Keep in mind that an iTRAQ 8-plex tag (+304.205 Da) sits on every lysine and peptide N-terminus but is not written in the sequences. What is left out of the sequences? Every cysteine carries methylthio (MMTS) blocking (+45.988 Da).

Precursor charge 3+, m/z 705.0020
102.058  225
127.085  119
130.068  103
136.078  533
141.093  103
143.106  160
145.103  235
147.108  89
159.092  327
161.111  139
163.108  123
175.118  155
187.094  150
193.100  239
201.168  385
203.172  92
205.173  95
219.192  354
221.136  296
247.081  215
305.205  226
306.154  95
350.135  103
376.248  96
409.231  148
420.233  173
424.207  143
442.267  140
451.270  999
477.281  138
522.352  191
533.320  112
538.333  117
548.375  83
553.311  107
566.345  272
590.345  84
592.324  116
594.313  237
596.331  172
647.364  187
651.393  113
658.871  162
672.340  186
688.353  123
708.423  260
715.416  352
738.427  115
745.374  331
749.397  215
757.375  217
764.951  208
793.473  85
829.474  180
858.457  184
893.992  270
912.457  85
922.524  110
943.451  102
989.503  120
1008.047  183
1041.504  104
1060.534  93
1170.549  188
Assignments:
136.08 Imm-Y
159.09 Imm-W
594.31 y5
757.38 y6
749.40 b4
1170.55 b7
420.23 b1
175.12 y1
409.23 y3
533.32 b2
1041.50 b6
943.45 y7
912.46 b5
Hits:
  DISEYEEWYGQPHR (confidence 99%)
Mods: only the fixed ones
Precursor error: -0.6 ppm
Bond coverage: 10 of 13
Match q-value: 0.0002
Protein: Probable N-acetyl-gamma-glutamyl-phosphate reductase, chloroplastic (Lalb_Chr17g0338301, A0A6A4P1U7)
Residues: 154-167
Observed mass: 2111.984 Da
Stretches of unproven order: S3-E4, G10-Q11, P12-H13

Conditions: The study covers Lupinus albus and Lupinus mutabilis. The study asks how sugar starvation and asparagine feeding change the proteome of lupin embryonic axes, with a focus on lipid breakdown, peroxisomes and autophagy. Embryonic axes of white lupin and Andean lupin were isolated from imbibed seeds and cultured for 96 h in the dark on Heller medium with or without 60 mM sucrose, each with or without 35 mM asparagine. Proteins were compared by multiplexed iTRAQ labelling in three independent experiments. Experimental condition: material: embryonic axes; time: 96 h in vitro culture; medium: Heller medium. The protease used was trypsin. Which instrument? Q Exactive.